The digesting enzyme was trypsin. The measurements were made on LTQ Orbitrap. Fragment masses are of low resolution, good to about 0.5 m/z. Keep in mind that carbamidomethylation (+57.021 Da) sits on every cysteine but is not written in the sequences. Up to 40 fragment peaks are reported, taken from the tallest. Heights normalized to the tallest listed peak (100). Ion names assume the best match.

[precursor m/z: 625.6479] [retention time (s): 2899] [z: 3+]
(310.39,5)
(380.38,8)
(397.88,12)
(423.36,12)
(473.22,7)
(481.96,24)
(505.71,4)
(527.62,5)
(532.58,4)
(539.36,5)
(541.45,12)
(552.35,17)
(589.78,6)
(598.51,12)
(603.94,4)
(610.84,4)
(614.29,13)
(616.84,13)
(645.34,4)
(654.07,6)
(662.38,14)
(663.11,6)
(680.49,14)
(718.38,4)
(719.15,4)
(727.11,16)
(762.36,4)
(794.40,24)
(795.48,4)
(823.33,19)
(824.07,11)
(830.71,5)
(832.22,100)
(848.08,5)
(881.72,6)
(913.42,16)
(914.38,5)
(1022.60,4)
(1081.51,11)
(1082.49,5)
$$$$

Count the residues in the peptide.
Number of residues: 16.

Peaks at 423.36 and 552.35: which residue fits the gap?
Peak-to-peak difference 128.99; matches glutamate (E), residue mass 129.04.

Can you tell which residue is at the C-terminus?
Arginine, R.

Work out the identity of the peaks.
423.36 -> y3; 552.35 -> y4; 680.49 -> y5; 794.40 -> y6; 397.88 -> y6++; 481.96 -> y8++; 539.36 -> y9++; 832.22 -> y14++; 881.72 -> y15++; 913.42 -> b8; 505.71 -> b9++; 1081.51 -> b10; 541.45 -> b10++; 598.51 -> b11++; 727.11 -> b13++; 848.08 -> b15++; 662.38 -> b12++ or y5-H2O; 795.48 -> y6 iso1; 914.38 -> b8 iso1; 1082.49 -> b10 iso1

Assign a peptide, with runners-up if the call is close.
IVYGHLDDPANQEIER(+6)
Confidence: firm

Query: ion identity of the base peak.
The ion y14++ gives the peak at m/z 832.22; it corresponds to the last 14 residues (YGHLDDPANQEIER), charge 2+.

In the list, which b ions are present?
b8, b9, b10, b11, b13 and b15.

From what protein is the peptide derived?
Aconitate hydratase, mitochondrial (Aco2, Q99KI0), residues 69 to 84.